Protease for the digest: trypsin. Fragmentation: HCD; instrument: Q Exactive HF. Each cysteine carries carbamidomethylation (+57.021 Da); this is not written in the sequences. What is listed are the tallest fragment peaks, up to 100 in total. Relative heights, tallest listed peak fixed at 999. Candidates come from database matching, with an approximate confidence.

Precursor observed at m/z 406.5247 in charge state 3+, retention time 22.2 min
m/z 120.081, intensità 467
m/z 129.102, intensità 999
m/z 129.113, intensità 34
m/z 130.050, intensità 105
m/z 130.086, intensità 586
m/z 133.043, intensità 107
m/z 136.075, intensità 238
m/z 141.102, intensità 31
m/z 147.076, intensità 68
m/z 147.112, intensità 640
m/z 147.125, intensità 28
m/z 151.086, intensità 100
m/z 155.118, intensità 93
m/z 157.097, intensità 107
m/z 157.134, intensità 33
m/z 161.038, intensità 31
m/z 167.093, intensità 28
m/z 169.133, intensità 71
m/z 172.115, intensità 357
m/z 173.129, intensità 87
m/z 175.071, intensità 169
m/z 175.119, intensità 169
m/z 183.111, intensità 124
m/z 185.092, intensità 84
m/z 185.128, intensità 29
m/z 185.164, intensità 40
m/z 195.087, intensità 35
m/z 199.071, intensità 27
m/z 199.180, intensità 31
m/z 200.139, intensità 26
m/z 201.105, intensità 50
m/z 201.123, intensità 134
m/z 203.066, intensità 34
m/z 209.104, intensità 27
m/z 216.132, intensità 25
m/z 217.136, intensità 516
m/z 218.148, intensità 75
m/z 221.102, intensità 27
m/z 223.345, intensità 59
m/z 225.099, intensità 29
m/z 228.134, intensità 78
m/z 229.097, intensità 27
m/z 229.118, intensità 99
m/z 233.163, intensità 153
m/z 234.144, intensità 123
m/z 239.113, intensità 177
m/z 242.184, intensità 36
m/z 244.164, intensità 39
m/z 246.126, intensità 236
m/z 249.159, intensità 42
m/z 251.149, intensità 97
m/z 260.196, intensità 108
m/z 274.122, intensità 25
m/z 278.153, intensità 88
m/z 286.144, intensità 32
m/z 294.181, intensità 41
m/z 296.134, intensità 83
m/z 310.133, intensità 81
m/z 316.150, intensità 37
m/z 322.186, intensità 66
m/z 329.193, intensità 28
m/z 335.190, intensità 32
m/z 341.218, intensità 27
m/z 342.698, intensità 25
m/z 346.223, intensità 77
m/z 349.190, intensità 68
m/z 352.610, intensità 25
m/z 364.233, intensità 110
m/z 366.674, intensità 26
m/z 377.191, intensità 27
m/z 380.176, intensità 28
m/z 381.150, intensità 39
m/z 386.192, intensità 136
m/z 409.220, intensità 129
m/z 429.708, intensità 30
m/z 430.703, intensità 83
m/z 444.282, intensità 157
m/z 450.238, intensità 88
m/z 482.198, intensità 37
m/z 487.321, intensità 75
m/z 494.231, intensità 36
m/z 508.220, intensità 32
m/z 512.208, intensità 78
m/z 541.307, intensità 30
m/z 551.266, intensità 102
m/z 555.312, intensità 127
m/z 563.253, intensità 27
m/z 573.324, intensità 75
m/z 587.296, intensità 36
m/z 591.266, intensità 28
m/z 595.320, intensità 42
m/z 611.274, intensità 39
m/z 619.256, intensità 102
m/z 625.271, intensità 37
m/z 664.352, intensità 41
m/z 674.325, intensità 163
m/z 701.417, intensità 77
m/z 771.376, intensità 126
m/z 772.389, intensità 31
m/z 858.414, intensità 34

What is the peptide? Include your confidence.
MLDSPSHTAMK, probability 99%

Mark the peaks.
y1-H2O = 129.102, y1-NH3 = 130.086, y1 = 147.112, a2 = 217.136, y2 = 278.153, int LDS = 316.150, y3 = 349.190, y7-H2O^2 = 377.191, y7^2 = 386.192, y8^2 = 429.708, y4 = 450.238, int PSHTA = 494.231, y5 = 587.296, int PSHTAM = 625.271, y6 = 674.325, y7 = 771.376, y8 = 858.414

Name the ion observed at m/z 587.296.
The peak at m/z 587.296 belongs to y5, i.e. the last 5 residues (HTAMK), charge 1+.